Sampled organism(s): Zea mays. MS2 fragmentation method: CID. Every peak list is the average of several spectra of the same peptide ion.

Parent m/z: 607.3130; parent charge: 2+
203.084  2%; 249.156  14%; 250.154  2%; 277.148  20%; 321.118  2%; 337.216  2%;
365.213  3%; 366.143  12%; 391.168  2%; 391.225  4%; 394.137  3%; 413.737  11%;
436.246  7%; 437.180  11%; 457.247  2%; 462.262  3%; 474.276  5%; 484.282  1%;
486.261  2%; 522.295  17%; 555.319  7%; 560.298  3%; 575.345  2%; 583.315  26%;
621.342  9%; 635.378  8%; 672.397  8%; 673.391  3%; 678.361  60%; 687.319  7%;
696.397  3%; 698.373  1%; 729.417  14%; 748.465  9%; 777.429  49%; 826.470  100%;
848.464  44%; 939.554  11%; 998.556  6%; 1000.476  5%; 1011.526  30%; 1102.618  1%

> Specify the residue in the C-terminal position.
Residue: arginine (R).

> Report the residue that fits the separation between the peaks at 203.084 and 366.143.
The peaks are 163.059 apart, matching tyrosine (Y) with residue mass 163.063.

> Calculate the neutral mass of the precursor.
1212.611 Da, i.e. (m/z − 1.00728) × 2.

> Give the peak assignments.
474.276 -> y3 | 621.342 -> y4 | 678.361 -> y5 | 777.429 -> y6 | 848.464 -> y7 | 1011.526 -> y8 | 203.084 -> b2 | 366.143 -> b3 | 437.180 -> b4 | 457.247 -> y3-17 | 391.168 -> internal-GFW

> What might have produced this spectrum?
AMYAVGFWIR
Assignment confidence: near certain

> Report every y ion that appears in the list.
y3, y4, y5, y6, y7 and y8.

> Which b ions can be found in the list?
b2, b3 and b4.

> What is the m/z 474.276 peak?
At m/z 474.276 the ion is y3, which denotes the last 3 residues (WIR), charge 1+.